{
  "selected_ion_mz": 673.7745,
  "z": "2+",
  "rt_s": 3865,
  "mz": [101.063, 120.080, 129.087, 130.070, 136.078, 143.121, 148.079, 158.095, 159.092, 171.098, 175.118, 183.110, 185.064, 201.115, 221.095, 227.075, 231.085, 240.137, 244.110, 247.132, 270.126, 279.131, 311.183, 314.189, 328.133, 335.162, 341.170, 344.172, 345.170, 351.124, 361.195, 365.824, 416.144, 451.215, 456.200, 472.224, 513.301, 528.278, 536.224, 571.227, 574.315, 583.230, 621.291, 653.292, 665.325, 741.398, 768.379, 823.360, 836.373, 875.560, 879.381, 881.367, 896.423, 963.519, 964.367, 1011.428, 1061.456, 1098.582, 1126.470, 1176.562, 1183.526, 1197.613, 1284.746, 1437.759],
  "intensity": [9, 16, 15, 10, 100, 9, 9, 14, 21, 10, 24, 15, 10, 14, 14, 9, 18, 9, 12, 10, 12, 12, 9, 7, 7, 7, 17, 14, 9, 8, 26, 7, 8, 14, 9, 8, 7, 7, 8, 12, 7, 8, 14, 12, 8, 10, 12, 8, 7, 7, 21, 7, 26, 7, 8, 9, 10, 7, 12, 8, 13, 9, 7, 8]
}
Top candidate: YGDDQFMEWR
Conf.: 99%
PTMs: none
Molecular formula: C60H79N15O19S
Calculated monoisotopic mass: 1345.5397 Da
Precursor error: -3.9 ppm
Share of listed intensity explained: 43%
Cleavages seen: 6 of 9
Protein: 2,3-bisphosphoglycerate-dependent phosphoglycerate mutase (gpmA, Q8NTA5)
Protein positions: 107-116
Taxon: Corynebacterium glutamicum
Neutral mass: 1345.534 Da
Residues whose order the peaks leave open: Y1-G2, Q5-F6, M7-E8
Annotation: y1 175.118, y2 361.195, y4 621.291, y6 896.423, y7 1011.428, y8 1126.470, b2 221.095, y1-NH3 158.095, y2-NH3 344.172, y3-H2O 472.224, y6-NH3 879.381, y9-H2O++ 583.230, int(GDDQ) 416.144, int(QFME) 536.224, imm(F) 120.080, imm(Y) 136.078, imm(W) 159.092

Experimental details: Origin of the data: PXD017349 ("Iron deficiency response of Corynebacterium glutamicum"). Source species: Corynebacterium glutamicum ATCC 13032. The study examines how the soil bacterium Corynebacterium glutamicum adjusts its proteome to iron limitation during growth in glucose minimal medium. Wild-type cells were grown with regular (36 µM) or low (1 µM) iron in biological triplicates, with technical replicates, and harvested in late exponential phase. They were analysed by shotgun nanoLC-MS/MS and SWATH-MS quantification. Sample conditions: strain: ATCC 13032; genotype: wild type; material: cells; medium: glucose minimal medium; time: late exponential phase; treatment: regular iron; dose: 36 µM iron. Proteins were subjected to digestion with trypsin. Spectra from TripleTOF 6600.